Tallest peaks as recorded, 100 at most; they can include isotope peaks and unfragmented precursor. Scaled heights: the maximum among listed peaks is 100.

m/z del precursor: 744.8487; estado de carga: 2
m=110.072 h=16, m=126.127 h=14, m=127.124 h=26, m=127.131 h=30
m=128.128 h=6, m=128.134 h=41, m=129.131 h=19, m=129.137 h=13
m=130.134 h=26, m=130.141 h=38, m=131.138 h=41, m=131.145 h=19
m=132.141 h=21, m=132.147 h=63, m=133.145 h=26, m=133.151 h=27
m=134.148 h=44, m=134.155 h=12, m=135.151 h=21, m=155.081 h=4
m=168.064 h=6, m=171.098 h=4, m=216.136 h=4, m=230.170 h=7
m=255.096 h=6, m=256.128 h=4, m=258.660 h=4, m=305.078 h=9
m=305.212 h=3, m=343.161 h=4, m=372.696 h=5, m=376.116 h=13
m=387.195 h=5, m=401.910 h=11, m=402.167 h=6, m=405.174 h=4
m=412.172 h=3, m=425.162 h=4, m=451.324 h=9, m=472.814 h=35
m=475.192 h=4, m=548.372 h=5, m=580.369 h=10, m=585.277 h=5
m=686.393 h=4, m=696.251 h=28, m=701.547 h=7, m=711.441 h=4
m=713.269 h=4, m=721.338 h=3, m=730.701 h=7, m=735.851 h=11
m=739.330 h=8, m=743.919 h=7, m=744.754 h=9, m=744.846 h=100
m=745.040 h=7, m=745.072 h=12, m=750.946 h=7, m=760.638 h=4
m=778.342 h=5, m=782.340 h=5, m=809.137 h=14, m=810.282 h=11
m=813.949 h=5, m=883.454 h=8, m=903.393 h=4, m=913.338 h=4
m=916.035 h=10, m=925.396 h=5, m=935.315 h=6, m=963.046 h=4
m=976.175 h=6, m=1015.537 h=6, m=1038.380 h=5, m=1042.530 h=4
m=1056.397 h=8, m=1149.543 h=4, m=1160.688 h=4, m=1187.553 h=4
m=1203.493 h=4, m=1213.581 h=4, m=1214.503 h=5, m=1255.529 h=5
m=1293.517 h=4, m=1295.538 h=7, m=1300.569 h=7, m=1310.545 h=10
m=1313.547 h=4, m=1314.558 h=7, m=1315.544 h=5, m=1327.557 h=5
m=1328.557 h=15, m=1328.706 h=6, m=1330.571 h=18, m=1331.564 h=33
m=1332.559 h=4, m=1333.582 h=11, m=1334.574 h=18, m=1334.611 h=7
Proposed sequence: [+42.0106]-M[+15.9949]DAVDATM[+15.9949]EK[+304.2071]
Confidence in the match: probable
PTMs: acetylation on the N-terminus, oxidation on M1, oxidation on M8 and a TMTpro tag on K10; Elemental formula: C54[13C]7H102N12[15N]2O24S2; Theoretical neutral mass: 1487.6808 Da; Precursor error: +1.3 ppm; Bond coverage: 5 of 9; Neutral mass: 1487.683 Da; Order taken from the database: M1-D2, D5-M8
Labelled peaks:
tag reporter 126.13
tag reporter 127.12
tag reporter 127.13
tag reporter 128.13
tag reporter 128.13
tag reporter 129.13
tag reporter 129.14
tag reporter 130.13
tag reporter 130.14
tag reporter 131.14
tag reporter 131.15
tag reporter 132.14
tag reporter 132.15
tag reporter 133.15
tag reporter 133.15
tag reporter 134.15
tag reporter 134.16
tag reporter 135.15
b2 305.08
b3 376.12
y1 451.32
b4 475.19
y2 580.37
precursor-H2O++ 735.85
b9 1038.38

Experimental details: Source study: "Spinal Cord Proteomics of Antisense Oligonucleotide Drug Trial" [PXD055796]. Sample from Homo sapiens. Recorded for this sample: run type: fraction series; material: spinal cord tissue; extract: high-pH reversed-phase peptide fraction; fraction: 24. The protein sample was treated with trypsin for digestion. Acquisition: HCD on Orbitrap Astral.